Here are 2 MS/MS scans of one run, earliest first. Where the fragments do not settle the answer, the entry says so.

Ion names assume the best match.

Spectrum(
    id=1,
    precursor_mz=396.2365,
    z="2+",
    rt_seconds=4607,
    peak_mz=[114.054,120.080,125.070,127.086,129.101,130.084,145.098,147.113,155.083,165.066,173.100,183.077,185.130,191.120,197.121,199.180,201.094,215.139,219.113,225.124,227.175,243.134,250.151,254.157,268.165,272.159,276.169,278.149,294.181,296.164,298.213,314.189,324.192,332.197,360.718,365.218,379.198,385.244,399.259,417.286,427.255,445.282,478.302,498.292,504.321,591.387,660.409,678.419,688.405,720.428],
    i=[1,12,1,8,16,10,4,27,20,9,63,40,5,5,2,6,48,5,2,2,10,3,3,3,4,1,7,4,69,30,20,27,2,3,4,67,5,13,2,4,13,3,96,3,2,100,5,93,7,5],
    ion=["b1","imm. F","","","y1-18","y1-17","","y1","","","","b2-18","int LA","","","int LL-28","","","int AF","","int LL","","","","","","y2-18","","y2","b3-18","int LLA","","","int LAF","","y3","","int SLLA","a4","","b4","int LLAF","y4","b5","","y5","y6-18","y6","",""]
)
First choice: (+42.01)-ASLLAFK, 90%
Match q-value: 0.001

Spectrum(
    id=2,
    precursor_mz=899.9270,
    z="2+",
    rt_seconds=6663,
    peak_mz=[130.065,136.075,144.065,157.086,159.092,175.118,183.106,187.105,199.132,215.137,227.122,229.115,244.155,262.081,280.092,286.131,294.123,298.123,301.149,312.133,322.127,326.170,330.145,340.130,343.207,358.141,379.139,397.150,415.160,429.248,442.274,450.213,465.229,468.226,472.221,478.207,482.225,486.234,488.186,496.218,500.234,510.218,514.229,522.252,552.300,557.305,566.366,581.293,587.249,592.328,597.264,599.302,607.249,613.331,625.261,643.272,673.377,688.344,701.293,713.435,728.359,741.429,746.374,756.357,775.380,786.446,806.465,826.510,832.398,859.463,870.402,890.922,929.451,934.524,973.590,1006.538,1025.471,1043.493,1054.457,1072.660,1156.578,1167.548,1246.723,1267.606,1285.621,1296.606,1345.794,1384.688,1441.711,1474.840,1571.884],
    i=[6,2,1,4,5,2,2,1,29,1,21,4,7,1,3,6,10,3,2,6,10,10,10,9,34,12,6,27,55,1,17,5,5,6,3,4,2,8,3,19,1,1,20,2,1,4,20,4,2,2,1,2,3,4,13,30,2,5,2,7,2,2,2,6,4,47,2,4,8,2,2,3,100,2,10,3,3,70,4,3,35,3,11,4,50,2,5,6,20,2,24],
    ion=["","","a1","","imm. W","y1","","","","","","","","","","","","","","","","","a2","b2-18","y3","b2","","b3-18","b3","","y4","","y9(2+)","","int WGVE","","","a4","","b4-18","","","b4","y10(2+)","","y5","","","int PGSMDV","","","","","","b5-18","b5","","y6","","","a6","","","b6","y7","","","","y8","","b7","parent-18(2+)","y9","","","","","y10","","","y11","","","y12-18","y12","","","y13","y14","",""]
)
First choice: (+42.01)-EWGVEINPGSMDVPAR, 80%

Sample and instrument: Protease used: trypsin. Note that the instrument was LTQ Orbitrap Elite.